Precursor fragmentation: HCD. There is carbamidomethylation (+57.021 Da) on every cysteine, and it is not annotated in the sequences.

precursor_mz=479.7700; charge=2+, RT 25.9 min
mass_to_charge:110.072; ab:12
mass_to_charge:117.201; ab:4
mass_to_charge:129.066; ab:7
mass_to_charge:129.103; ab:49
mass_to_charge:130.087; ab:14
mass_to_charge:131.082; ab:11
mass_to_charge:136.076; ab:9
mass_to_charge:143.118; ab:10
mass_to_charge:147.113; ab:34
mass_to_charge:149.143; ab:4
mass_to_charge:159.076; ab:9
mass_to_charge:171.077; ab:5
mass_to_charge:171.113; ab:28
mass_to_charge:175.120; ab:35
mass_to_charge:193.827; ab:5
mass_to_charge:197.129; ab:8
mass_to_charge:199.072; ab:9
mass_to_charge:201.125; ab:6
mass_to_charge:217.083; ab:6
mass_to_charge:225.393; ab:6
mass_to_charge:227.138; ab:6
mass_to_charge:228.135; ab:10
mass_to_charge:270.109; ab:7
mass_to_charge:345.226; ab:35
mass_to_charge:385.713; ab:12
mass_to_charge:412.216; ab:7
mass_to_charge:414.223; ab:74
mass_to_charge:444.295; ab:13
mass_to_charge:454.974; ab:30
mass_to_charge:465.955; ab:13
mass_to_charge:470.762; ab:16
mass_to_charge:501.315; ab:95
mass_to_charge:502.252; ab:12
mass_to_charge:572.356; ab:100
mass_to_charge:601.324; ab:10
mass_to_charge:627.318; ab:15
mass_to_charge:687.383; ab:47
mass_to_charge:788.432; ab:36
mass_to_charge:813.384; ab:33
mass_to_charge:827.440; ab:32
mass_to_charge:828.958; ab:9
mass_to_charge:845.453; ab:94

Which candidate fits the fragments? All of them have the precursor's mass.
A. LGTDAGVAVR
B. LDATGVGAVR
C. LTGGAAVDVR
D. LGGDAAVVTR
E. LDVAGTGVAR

A, that is, LGTDAGVAVR.

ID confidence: high
Peak assignments: y1 +R 175.12, y3 +AV 345.23, y4 +V 444.30, y5 +G 501.32, y6 +A 572.36, y7 +D 687.38, y8 +T 788.43, y9 +G 845.45, b2 +LG 171.11, y8-H2O^2+ 385.71, y9-H2O 827.44, y9-H2O^2+ 414.22, a2 143.12, prec-H2O^2+ 470.76, int(AG) 129.07, int(GT-CO) 131.08, int(GT) 159.08, int(TD-H2O) 199.07, int(TD) 217.08, int(AGV) 228.14